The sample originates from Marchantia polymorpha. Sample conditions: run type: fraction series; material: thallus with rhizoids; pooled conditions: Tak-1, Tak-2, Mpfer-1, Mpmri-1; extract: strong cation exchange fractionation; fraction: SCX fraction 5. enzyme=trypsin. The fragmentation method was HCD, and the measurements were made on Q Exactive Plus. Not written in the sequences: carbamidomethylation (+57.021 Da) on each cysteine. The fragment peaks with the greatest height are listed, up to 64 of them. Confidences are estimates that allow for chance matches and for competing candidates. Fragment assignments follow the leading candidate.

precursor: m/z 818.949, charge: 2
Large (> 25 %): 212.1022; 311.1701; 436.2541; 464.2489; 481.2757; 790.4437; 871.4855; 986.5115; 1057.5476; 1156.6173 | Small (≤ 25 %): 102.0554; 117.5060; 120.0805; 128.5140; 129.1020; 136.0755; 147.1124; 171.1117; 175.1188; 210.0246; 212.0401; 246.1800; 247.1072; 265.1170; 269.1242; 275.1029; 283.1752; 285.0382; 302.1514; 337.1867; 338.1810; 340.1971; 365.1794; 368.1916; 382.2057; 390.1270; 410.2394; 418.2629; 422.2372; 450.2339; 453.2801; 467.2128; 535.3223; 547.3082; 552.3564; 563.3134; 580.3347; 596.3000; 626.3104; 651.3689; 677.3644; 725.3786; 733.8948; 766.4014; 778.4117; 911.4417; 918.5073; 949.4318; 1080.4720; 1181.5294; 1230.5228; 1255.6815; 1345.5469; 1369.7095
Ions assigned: y1 147.11 | y2 246.18 | y4 418.26 | y5 547.31 | y8 871.49 | y9 986.51 | y10 1057.55 | y11 1156.62 | y12 1255.68 | y13 1369.71 | y14++ 733.89 | b2 171.11 | b4 382.21 | b5 481.28 | b6 580.33 | b8 766.40 | y1-H2O 129.10 | y14-NH3++ 725.38 | b4-NH3 365.18 | b5-NH3 464.25 | b6-NH3 563.31 | a5 453.28 | int(PN) 212.10 | int(GPN) 269.12 | int(PNV) 311.17 | int(GPNV) 368.19 | int(PNVV) 410.24 | int(PNVVAD) 596.30 | int(PNLETA) 626.31 | imm. E 102.06
Peptide: LGPNVVADPNLETAVK [high, 99%]
Modifications: none
Calculated monoisotopic mass: 1635.8832 Da
Explained intensity: 64%
Bonds covered: 11 of 15
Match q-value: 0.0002
Neutral mass: 1635.883 Da